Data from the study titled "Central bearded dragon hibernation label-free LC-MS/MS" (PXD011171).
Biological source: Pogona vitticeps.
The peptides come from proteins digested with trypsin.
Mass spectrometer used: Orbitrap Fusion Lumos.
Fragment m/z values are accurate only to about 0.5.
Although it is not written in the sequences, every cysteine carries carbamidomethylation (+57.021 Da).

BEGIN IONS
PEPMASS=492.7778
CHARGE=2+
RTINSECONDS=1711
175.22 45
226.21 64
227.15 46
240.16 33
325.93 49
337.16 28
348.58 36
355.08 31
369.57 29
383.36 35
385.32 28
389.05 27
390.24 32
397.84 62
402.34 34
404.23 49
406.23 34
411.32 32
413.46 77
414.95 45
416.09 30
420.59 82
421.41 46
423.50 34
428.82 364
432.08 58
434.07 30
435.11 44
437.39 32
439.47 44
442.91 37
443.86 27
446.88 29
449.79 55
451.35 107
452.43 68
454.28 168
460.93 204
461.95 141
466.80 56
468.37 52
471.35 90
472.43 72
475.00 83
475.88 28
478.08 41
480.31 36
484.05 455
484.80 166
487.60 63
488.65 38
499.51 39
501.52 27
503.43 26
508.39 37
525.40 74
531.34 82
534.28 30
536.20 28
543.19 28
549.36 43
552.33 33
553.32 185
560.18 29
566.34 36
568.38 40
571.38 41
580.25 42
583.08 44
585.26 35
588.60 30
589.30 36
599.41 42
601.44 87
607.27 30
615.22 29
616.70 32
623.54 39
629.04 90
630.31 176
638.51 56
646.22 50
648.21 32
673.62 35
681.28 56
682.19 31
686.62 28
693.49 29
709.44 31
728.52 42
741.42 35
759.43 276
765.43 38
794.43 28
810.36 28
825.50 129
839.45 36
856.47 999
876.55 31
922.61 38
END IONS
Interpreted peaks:
175.22 → y1 +R
531.34 → y4 +VQE
630.31 → y5 +V
759.43 → y6 +E
856.47 → y7 +P
428.82 → y7^2
226.21 → b2 +KP
454.28 → b4 +EV
553.32 → b5 +V
810.36 → b7 +QE
741.42 → y6-H2O
839.45 → y7-NH3
484.05 → precursor-H2O^2
Match: KPEVVQER (99%)
Modifications: none
Formula: C42H73N13O14
Mass error: +1.1 ppm
Matched intensity: 41%
Bonds covered: 6 of 7
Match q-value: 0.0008
Organism: Pogona vitticeps
Precursor neutral mass: 983.541 Da
Order not shown by the fragments: Q6-E7